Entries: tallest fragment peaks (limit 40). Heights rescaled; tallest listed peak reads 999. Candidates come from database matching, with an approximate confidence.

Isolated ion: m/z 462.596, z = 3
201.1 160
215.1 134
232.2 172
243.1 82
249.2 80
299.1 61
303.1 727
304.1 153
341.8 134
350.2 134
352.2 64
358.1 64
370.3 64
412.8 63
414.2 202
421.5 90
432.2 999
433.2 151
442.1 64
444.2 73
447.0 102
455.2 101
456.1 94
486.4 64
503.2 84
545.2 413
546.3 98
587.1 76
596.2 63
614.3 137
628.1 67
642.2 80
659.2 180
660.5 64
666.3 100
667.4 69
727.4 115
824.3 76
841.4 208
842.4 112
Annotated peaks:
m/z 232.2: y2 +GR
m/z 303.1: y3 +A
m/z 432.2: y4 +E
m/z 545.2: y5 +I
m/z 659.2: y6 +N
m/z 444.2: y8(2+) +DL
m/z 370.3: b3 +KKI
m/z 614.3: b5 +ED
m/z 727.4: b6 +L
m/z 243.1: b6(3+)
m/z 841.4: b7 +N
m/z 421.5: b7(2+)
m/z 215.1: y2-NH3
m/z 352.2: b3-H2O
m/z 596.2: b5-H2O
m/z 433.2: y4+i
m/z 546.3: y5+i
m/z 842.4: b7+i
Candidates, best first: {"KKIEDLNIEAGR": "99%"}
Calculated monoisotopic mass: 1384.7674 Da | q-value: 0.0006 | Organism: Bacillus subtilis | Stretches of unproven order: K1-I3, G11-R12

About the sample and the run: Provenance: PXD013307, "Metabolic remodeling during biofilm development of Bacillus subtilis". Source species: Bacillus subtilis subsp. subtilis NCIB 3610 = ATCC 6051 = DSM 10. Conditions of this sample: strain: NCIB 3610; material: pellicle biofilm cells; time: 32 h. Proteolysis: trypsin. Which fragmentation method? HCD. Fragment m/z values are accurate only to about 0.5.